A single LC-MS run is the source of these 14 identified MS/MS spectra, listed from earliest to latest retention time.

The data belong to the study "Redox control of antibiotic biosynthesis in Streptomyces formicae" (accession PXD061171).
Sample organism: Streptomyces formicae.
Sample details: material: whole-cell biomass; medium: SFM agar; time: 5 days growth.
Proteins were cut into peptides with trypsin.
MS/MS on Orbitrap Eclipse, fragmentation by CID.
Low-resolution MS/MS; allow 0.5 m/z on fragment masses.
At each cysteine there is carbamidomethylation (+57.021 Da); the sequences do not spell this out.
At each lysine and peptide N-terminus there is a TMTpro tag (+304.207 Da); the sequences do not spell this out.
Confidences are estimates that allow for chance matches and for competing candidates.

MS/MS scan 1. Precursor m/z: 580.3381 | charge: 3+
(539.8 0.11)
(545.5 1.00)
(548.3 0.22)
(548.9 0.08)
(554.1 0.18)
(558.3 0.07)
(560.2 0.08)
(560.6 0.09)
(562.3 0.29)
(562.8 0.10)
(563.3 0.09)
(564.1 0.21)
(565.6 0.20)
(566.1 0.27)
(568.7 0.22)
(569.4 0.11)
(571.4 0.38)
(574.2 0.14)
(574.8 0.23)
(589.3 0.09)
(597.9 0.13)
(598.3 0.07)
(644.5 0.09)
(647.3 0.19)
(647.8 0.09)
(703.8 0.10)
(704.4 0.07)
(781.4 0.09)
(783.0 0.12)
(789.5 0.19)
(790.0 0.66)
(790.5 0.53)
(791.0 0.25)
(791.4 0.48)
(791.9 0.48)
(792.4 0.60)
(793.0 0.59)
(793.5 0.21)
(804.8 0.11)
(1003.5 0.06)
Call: NRPGTQHVVITGR
Match confidence: very high
Could also be: none
Formula: C68[13C]7H128N24[15N]2O21
Protein: Cob(I)alamin adenosyltransferase (KY5_1770, A0A291Q5H5)
Residues whose order the peaks leave open: N1-Q6, T11-G12
Assigned peaks: 545.5: y5, 548.3: b7^2, 558.3: b2-NH3, 597.9: b8^2, 644.5: y6 or a3, 647.3: b9^2, 703.8: b10^2, 781.4: y7, 783.0: b12^2

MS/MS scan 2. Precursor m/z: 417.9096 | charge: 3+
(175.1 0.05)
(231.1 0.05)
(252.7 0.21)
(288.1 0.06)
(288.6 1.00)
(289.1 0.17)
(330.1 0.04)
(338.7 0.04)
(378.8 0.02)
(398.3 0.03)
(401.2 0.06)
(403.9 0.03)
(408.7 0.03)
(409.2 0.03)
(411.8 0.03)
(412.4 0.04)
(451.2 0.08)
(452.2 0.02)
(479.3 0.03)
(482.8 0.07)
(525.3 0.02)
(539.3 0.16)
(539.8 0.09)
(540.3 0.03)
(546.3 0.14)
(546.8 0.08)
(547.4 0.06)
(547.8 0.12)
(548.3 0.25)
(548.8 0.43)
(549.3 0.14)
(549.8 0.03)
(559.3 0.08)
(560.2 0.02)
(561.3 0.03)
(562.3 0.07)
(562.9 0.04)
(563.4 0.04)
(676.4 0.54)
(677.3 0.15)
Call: RDPQYLR
Match confidence: very high
Could also be: none
Formula: C49[13C]7H91N15[15N]2O15
Protein: Catalase (KY5_1531c, A0A291Q4C0)
Residues whose order the peaks leave open: P3-Q4
Assigned peaks: 175.1: y1, 231.1: b1^2, 288.1: y2, 288.6: b2^2, 338.7: y5^2, 401.2: b4^2, 451.2: y3, 452.2: y3 isotope, 482.8: b5^2, 539.3: b6^2, 548.3: a2, 559.3: b2-NH3, 560.2: b2-NH3 isotope, 676.4: y5, 677.3: y5 isotope

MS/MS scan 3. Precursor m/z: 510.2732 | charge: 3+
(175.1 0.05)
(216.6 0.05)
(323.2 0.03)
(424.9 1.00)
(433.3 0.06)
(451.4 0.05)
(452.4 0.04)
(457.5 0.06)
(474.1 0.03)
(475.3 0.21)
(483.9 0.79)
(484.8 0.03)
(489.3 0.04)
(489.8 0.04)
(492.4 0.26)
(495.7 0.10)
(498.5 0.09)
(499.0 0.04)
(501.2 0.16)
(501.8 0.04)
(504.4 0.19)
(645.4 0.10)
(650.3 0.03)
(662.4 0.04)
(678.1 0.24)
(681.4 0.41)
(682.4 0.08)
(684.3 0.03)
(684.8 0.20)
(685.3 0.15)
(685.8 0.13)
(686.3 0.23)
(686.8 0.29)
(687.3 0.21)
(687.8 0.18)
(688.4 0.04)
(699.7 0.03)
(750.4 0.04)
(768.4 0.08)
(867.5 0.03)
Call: FGGDSVTETRR
Match confidence: very high
Could also be: none
Formula: C58[13C]7H106N18[15N]2O22
Protein: Chorismate synthase (aroC, A0A291Q388)
Residues whose order the peaks leave open: F1-D4, T7-E8, T9-R10
Assigned peaks: 175.1: y1, 216.6: y3^2, 424.9: y7^2, 501.8: y9-H2O^2, 504.4: precursor-H2O^3, 645.4: y5-NH3, 662.4: y5, 678.1: b10^2, 681.4: b4, 682.4: b4 isotope, 750.4: b5-H2O, 768.4: b5, 867.5: b6

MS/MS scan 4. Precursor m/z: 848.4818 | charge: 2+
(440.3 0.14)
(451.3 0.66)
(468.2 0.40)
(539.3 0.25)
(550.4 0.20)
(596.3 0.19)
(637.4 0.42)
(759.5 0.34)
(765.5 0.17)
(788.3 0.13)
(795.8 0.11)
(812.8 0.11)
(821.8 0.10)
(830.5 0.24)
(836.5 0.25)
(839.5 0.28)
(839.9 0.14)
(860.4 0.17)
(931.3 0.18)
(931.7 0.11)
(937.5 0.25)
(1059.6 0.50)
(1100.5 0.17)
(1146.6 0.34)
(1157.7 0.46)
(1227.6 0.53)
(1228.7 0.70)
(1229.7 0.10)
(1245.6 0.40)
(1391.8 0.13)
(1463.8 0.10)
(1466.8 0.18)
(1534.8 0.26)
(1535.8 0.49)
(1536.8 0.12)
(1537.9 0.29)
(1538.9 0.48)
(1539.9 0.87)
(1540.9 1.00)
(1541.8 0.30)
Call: YAGYTAQSVK
Match confidence: very high
Could also be: none
Formula: C65[13C]14H124N14[15N]4O22
Protein: Calcium-binding protein (KY5_3621c, A0A291QAC4)
Residues whose order the peaks leave open: none
Assigned peaks: 440.3: a1, 451.3: y1, 468.2: b1, 539.3: b2, 550.4: y2, 596.3: b3, 637.4: y3, 759.5: b4, 765.5: y4, 836.5: y5, 839.5: precursor-H2O^2, 860.4: b5, 931.3: b6, 937.5: y6, 1059.6: b7, 1100.5: y7, 1146.6: b8, 1157.7: y8, 1227.6: b9-H2O, 1228.7: y9, 1229.7: y9 isotope, 1245.6: b9

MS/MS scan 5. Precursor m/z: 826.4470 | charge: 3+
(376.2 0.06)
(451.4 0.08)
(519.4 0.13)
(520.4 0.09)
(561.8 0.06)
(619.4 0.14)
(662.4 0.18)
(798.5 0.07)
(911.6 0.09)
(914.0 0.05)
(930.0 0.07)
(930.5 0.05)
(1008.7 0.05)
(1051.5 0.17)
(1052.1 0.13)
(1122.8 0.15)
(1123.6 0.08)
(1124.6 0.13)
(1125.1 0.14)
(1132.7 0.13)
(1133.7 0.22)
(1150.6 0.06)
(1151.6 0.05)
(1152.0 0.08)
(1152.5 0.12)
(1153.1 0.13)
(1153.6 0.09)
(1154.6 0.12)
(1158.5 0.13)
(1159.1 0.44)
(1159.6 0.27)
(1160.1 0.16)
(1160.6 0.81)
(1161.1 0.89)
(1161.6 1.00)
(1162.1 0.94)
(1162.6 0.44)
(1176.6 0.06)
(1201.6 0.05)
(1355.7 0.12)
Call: ASTSFLNESNPSYRPAK
Match confidence: high
Could also be: none
Formula: C97[13C]14H175N25[15N]4O34
Protein: ABC-type dipeptide transport system, periplasmic component (KY5_2634, A0A291Q7R3)
Residues whose order the peaks leave open: S2-S4, N7-E8, S9-N10, P11-R14, P15-A16
Assigned peaks: 376.2: b1, 451.4: y1, 561.8: y7^2, 619.4: y3, 662.4: y9^2, 798.5: b5, 911.6: b6, 914.0: y13^2, 930.0: b14^2, 1051.5: y16^2, 1122.8: y7, 1123.6: y7 isotope, 1154.6: b8, 1355.7: b10

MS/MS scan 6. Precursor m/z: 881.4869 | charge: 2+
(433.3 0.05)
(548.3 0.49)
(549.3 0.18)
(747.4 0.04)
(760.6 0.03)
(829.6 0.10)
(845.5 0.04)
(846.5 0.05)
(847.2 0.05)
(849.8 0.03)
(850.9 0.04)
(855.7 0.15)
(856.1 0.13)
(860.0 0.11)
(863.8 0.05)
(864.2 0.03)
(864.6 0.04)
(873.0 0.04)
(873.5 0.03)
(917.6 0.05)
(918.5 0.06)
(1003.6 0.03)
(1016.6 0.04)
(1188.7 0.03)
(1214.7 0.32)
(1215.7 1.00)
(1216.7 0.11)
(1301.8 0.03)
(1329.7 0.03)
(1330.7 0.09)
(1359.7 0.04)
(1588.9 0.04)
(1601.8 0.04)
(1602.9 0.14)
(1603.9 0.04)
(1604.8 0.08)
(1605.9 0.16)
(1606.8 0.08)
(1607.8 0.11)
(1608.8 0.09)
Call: QDPTVGITALGTER
Match confidence: high
Could also be: none
Formula: C69[13C]7H129N19[15N]2O26
Protein: UDP-N-acetylglucosamine--N-acetylmuramyl-(pentapeptide) pyrophosphoryl-undecaprenol N-acetylglucosamine transferase (murG, A0A291Q647)
Residues whose order the peaks leave open: P3-T4, G6-I7, T8-R14
Assigned peaks: 433.3: b1, 548.3: b2, 549.3: b2 isotope, 747.4: y7, 845.5: b5, 917.6: y9, 1016.6: y10, 1214.7: y12, 1329.7: y13

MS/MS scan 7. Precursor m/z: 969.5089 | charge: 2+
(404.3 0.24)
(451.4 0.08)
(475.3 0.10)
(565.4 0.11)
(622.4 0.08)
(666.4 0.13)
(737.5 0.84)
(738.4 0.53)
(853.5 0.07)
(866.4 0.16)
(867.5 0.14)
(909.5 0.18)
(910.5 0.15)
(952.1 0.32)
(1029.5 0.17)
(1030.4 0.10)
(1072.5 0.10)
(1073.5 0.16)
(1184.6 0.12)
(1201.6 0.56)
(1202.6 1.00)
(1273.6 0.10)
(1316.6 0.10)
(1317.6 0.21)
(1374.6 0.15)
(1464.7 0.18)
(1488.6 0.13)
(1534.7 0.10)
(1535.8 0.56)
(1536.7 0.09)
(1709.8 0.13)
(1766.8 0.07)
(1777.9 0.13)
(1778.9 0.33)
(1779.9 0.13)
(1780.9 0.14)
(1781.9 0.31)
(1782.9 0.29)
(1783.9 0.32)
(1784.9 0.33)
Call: VAFDEYGDATNK
Match confidence: very high
Could also be: none
Formula: C74[13C]14H134N16[15N]4O28
Protein: Branched-chain amino acid ABC transporter, amino acid-binding protein (KY5_1964, A0A291Q5U5)
Residues whose order the peaks leave open: G7-A9
Assigned peaks: 404.3: b1, 451.4: y1, 475.3: b2, 565.4: y2, 622.4: b3, 666.4: y3, 737.5: y4 or b4, 866.4: b5, 909.5: y6, 1029.5: b6, 1030.4: b6 isotope, 1072.5: y7, 1184.6: y8-NH3, 1201.6: y8, 1316.6: y9, 1534.7: y11

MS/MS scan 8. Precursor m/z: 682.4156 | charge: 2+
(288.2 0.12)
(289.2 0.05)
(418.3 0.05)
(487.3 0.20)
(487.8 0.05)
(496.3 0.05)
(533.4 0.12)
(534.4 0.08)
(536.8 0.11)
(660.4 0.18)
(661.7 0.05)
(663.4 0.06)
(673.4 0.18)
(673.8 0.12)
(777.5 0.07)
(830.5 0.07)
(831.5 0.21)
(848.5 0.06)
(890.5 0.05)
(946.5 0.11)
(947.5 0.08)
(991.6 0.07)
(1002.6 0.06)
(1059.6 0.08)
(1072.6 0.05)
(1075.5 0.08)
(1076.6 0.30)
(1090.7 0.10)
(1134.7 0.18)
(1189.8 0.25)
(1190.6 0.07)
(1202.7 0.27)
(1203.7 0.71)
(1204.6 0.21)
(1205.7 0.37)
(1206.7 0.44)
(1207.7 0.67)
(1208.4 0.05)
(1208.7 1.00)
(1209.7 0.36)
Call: GSTLNLTVVR
Match confidence: high
Could also be: none
Formula: C53[13C]7H107N15[15N]2O18
Protein: D-alanyl-D-alanine dipeptidase (KY5_1125, A0A291Q3P6)
Residues whose order the peaks leave open: S2-L4
Assigned peaks: 663.4: b4, 673.4: precursor-H2O^2, 777.5: b5, 890.5: b6, 991.6: b7, 1002.6: y9, 1072.6: b8-H2O, 1090.7: b8, 1189.8: b9, 1190.6: b9 isotope

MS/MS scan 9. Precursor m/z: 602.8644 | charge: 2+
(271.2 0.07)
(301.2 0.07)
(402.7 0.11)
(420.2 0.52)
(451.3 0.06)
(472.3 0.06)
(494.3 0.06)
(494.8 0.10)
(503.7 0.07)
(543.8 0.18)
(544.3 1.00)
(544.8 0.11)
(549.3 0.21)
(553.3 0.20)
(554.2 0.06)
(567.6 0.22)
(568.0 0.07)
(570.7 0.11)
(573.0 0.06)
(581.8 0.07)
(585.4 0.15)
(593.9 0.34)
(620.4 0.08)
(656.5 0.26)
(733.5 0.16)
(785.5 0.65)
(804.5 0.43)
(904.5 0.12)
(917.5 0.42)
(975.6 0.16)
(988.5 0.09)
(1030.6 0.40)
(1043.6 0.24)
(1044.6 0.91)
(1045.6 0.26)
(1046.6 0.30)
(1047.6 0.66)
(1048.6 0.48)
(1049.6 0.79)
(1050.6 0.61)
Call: DEALAIIR
Match confidence: high
Could also be: DEALAILR [very low]
Mass alone cannot separate the I and L versions.
Formula: C47[13C]7H94N12[15N]2O16
Residues whose order the peaks leave open: none
Assigned peaks for the leading candidate: 271.2: y2-NH3, 420.2: b1, 472.3: y4, 549.3: b2, 585.4: y5, 593.9: precursor-H2O^2, 620.4: b3, 656.5: y6, 733.5: b4, 785.5: y7, 804.5: b5, 917.5: b6, 1030.6: b7

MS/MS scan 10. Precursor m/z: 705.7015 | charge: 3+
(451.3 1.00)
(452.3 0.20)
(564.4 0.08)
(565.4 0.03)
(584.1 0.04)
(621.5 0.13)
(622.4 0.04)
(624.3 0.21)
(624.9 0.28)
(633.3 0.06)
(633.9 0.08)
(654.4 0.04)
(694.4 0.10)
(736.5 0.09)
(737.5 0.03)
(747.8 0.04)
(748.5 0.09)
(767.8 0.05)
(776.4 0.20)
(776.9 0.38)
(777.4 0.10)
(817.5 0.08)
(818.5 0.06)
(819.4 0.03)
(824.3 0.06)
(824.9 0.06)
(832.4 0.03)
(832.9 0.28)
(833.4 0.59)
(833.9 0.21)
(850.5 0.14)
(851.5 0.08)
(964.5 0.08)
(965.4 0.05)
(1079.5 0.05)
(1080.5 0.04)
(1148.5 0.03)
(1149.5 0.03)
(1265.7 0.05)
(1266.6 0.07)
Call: GEYYFDSVNDGLK
Match confidence: very high
Could also be: none
Formula: C84[13C]14H145N17[15N]4O30
Protein: SD-repeat containing protein B domain-containing protein (KY5_0206c, A0A291Q152)
Residues whose order the peaks leave open: G1-Y3, S7-V8
Assigned peaks: 451.3: y1, 452.3: y1 isotope, 564.4: y2, 565.4: y2 isotope, 621.5: y3, 622.4: y3 isotope, 624.3: b8-H2O^2, 633.3: b8^2, 654.4: b3, 736.5: y4, 737.5: y4 isotope, 747.8: b10^2, 776.4: b11^2, 817.5: b4, 833.4: b12^2, 850.5: y5, 851.5: y5 isotope, 964.5: b5, 965.4: b5 isotope, 1079.5: b6, 1080.5: b6 isotope, 1148.5: b7-H2O, 1265.7: b8

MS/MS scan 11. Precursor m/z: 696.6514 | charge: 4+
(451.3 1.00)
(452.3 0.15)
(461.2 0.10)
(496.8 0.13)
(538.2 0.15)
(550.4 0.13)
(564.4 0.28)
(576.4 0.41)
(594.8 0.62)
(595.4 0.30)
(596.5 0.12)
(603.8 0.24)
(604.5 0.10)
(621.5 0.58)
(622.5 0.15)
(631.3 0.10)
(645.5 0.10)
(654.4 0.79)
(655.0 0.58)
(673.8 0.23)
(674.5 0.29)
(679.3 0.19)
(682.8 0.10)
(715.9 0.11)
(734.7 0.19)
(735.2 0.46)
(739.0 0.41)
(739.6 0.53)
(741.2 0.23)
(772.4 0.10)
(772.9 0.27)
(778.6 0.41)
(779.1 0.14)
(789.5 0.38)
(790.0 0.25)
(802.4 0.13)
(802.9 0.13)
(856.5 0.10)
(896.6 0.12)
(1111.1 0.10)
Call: AM[+15.9949]LGDIATLTGGTVIAEEVGLK
Match confidence: high
Could also be: none
Formula: C110[13C]14H213N25[15N]4O39S
Protein: Chaperonin GroEL (groEL, A0A291QDT9)
Residues whose order the peaks leave open: A1-A7, T8-L9, G12-V19
Assigned peaks: 451.3: y1, 452.3: y1 isotope, 564.4: y2, 621.5: y3, 622.5: y3 isotope, 673.8: b11-H2O^2, 682.8: b11^2, 739.0: y12^2, 789.5: y13^2, 896.6: y15^2, 1111.1: b20^2

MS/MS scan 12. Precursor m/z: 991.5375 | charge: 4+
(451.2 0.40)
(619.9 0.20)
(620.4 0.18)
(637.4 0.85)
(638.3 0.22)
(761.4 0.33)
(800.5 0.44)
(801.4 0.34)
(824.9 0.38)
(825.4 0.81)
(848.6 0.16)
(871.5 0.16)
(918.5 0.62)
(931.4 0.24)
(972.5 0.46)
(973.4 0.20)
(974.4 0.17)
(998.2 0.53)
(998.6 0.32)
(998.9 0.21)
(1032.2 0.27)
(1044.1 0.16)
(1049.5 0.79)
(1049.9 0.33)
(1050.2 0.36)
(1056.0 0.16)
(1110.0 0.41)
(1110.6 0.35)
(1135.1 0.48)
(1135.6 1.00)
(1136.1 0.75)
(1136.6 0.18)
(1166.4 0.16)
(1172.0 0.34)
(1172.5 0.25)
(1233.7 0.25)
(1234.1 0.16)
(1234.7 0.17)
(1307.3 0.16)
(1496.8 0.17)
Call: TASFEIVDALGDAPDIHVLPVGNAGNITAYWK
Match confidence: high
Could also be: none
Formula: C169[13C]14H282N40[15N]4O53
Protein: Threonine synthase (KY5_5473, A0A291QFK9)
Residues whose order the peaks leave open: T1-L19, P20-V21, G22-I27
Assigned peaks: 451.2: y1, 619.9: b9^2 or y8-H2O^2, 637.4: y2, 638.3: y2 isotope, 800.5: y3, 871.5: y4, 972.5: y5, 973.4: y5 isotope, 1135.6: b19^2, 1233.7: b21^2

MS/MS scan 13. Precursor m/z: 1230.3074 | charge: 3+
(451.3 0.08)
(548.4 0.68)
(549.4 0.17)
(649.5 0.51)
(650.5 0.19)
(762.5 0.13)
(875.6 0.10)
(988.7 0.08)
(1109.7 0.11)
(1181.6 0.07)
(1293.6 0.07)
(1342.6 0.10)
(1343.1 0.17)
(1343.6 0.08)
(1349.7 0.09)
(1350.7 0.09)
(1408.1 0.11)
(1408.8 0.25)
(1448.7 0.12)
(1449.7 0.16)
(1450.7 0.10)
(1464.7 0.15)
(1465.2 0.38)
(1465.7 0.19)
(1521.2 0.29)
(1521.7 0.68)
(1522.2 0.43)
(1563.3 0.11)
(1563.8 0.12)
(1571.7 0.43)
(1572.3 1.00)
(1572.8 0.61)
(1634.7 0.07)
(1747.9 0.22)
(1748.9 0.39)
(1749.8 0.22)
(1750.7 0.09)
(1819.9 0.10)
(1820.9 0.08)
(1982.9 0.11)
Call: EDDGDLTDALVDAIAYM[+15.9949]EEGGSILLLTPK
Match confidence: high
Could also be: none
Formula: C149[13C]14H264N32[15N]4O57S
Protein: DUF3052 domain-containing protein (KY5_2446c, A0A291Q7R5)
Residues whose order the peaks leave open: E1-L10, A15-I23
Assigned peaks: 451.3: y1, 548.4: y2, 549.4: y2 isotope, 649.5: y3, 650.5: y3 isotope, 762.5: y4, 875.6: y5, 988.7: y6, 1342.6: b23-H2O^2 or b23-NH3^2, 1349.7: b10, 1408.1: b24^2, 1448.7: b11, 1464.7: b25^2, 1521.2: b26^2, 1563.8: b12, 1571.7: b27^2, 1634.7: b13, 1747.9: b14

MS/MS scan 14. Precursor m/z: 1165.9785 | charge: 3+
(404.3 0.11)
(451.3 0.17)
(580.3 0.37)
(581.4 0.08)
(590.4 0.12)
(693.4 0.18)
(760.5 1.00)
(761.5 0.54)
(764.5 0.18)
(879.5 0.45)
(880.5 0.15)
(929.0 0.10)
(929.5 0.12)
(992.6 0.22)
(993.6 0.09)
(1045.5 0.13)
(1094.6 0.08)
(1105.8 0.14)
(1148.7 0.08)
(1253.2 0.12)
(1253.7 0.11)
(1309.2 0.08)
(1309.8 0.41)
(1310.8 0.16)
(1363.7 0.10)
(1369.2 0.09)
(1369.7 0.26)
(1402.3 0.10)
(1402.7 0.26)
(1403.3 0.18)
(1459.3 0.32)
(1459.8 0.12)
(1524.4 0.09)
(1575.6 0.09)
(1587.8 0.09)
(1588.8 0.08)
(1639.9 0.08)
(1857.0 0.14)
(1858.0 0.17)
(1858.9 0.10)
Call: VSVGLPPNVEQADFVSSGVFGLIDAIEK
Match confidence: high
Could also be: none
Formula: C147[13C]14H257N33[15N]4O48
Protein: RNA polymerase sigma factor (KY5_5789, A0A291QH11)
Residues whose order the peaks leave open: S2-V3, G4-L5, P6-V15, S16-V19, F20-G21
Assigned peaks: 404.3: b1, 451.3: y1, 580.3: y2, 581.4: y2 isotope, 590.4: b3, 693.4: y3, 760.5: b5, 761.5: b5 isotope, 764.5: y4, 879.5: y5, 880.5: y5 isotope, 929.0: b15^2, 992.6: y6, 993.6: y6 isotope, 1105.8: y7, 1253.2: b22^2, 1309.2: b23^2, 1309.8: y9, 1310.8: y9 isotope, 1402.7: b25^2, 1639.9: y13, 1857.0: b15, 1858.0: b15 isotope